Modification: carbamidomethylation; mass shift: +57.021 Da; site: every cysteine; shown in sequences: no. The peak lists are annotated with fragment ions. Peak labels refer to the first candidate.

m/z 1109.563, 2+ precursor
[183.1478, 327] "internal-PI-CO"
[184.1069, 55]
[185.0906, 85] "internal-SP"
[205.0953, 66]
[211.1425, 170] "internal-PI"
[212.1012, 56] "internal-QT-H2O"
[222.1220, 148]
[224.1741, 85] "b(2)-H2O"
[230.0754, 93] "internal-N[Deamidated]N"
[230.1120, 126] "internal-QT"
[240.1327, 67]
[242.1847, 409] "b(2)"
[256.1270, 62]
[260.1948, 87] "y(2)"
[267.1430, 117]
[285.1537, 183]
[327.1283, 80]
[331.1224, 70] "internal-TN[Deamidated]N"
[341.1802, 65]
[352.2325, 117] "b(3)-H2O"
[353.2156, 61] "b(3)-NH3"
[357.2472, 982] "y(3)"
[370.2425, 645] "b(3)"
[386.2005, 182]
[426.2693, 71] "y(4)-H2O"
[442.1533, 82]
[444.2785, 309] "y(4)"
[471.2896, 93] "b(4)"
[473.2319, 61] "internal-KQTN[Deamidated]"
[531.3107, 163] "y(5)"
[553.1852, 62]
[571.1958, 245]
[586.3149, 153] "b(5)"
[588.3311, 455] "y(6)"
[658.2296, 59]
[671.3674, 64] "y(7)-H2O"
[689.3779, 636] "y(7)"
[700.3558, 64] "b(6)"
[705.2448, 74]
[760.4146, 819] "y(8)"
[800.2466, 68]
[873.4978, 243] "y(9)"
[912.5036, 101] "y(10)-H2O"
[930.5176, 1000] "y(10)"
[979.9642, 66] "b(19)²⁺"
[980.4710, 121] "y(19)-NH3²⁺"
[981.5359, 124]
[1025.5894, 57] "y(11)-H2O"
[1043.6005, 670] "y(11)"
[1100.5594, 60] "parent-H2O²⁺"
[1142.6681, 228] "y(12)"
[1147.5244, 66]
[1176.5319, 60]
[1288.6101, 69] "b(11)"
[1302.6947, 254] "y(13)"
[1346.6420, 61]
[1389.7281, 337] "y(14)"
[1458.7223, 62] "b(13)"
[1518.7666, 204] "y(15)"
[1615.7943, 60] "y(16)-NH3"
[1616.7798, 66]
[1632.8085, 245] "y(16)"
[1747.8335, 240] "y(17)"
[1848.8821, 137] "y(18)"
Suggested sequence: LKQTN[Deamidated]NESCVLGLATGSSPIK (high, 98%)
Modifications: deamidation on N5
Elemental formula: C93H160N26O34S
Calculated mass: 2217.1311 Da
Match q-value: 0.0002
Source protein: Glucosamine-6-phosphate deaminase (nagB, A5FAF3)
Precursor neutral mass: 2217.111 Da
Residues the ladder does not order: L1-K2, I20-K21

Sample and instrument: The sample analysed here came from Flavobacterium johnsoniae UW101. Sample conditions: strain: UW101; material: soluble fraction; extract: SDS-PAGE gel bands, trypsin digest. Cleaved with trypsin. Instrument = Orbitrap Fusion Lumos.